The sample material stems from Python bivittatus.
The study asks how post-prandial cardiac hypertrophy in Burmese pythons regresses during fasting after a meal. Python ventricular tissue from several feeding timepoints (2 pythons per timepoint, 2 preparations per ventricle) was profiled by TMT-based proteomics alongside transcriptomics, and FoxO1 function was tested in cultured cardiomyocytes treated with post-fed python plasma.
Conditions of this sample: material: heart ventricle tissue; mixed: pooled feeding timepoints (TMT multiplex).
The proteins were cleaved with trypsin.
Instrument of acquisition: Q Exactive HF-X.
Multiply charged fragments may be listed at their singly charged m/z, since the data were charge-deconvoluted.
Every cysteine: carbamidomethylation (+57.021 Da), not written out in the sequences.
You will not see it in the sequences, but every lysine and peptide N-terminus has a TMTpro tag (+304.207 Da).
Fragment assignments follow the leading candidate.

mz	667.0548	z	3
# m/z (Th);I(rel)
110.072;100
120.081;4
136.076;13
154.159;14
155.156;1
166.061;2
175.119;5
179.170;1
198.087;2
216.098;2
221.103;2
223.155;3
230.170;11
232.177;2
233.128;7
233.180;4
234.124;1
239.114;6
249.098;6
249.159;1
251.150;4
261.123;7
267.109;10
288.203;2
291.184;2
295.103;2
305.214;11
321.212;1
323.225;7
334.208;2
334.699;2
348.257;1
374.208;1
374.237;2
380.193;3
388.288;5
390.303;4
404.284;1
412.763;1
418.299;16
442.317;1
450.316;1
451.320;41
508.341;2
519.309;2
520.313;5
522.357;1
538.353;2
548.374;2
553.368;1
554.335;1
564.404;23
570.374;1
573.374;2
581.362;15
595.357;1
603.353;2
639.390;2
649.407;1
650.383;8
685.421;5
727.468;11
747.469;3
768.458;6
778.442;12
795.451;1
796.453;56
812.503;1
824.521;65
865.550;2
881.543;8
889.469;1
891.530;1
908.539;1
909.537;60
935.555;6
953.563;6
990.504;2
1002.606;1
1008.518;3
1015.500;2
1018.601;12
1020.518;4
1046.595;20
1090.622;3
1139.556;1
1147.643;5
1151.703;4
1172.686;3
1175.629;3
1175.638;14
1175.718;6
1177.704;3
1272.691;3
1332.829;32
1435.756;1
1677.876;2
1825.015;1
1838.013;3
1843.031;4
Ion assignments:
451.320  y1
564.404  y2
727.468  y3
824.521  y4
412.763  y4 2+
953.563  y5
1090.622  y6
418.299  b1
581.362  b2
796.453  b4
909.537  b5
1046.595  b6
1175.638  b7
1272.691  b8
1435.756  b9
935.555  y5-H2O
650.383  b3-H2O
778.442  b4-H2O
891.530  b5-H2O
390.303  a1
553.368  a2
768.458  a4
881.543  a5
1018.601  a6
1147.643  a7
198.087  internal SQ-H2O
216.098  internal SQ
223.155  internal LH-CO
233.128  internal PY-CO
239.114  internal HE-CO
249.098  internal HE-H2O
251.150  internal LH
261.123  internal PY
267.109  internal HE
374.208  internal PYL
380.193  internal LHE
110.072  imm. H
136.076  imm. Y
305.214  whole tag
Best candidate: LYSQLHEPYLK
Chance of being right: 99%
Monoisotopic mass: 1998.1435 Da | Error: -0.5 ppm | Explained intensity: 75% | Bond coverage: 9 of 10 | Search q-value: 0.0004 | Protein match: Transmembrane 6 superfamily member 1 (TM6SF1, A0A9F5IV04) | Protein positions: 248-258 | Protein's organism: Python bivittatus | Residues the ladder does not order: S3-Q4